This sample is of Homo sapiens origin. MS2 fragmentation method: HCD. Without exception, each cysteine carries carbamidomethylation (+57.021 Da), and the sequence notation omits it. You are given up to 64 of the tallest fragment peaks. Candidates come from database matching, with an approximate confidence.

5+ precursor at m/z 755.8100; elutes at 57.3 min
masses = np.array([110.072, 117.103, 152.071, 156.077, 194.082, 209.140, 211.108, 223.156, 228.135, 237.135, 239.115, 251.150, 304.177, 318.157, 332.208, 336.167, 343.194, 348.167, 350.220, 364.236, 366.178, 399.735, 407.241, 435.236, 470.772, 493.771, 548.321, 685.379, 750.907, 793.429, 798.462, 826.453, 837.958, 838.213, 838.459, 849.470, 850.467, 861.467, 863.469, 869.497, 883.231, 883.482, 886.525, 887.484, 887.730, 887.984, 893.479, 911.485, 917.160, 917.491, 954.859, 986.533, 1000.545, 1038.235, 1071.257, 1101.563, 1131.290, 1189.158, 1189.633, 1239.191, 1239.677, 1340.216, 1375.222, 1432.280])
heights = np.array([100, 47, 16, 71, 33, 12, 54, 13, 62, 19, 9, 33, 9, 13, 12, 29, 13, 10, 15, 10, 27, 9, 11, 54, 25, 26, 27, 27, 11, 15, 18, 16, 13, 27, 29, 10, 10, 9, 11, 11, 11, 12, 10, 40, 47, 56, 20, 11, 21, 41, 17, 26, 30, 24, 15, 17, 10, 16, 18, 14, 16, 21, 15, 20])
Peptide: VQPTHVIHLAAMVGGLFRN[Deamidated]IKYNLDFWRKNVH (confidence 60%) or VQPTHVIHLAAMVGGLFRNIKYN[Deamidated]LDFWRKNVH (confidence 30%)
Taxon: Homo sapiens
Neutral mass: 3774.014 Da
Ion assignments for the leading candidate: 110.07 is immonium H; 156.08 is y1; 228.14 is b2; 211.11 is b2-17; 435.24 is PTHV internal; 917.49 is y23(3+); 336.17 is PTH internal; 685.38 is PTHVIH internal; 548.32 is PTHVI internal; 493.77 is y7(2+); 986.53 is y7; 1340.22 is y22(2+); 1432.28 is y24(2+); 237.14 is y2-18; 1189.63 is y19(2+); 1101.56 is y8; 826.45 is y20(3+); 350.22 is HVI internal; 793.43 is y19(3+); 318.16 is PTH-18 internal; 364.24 is IHL internal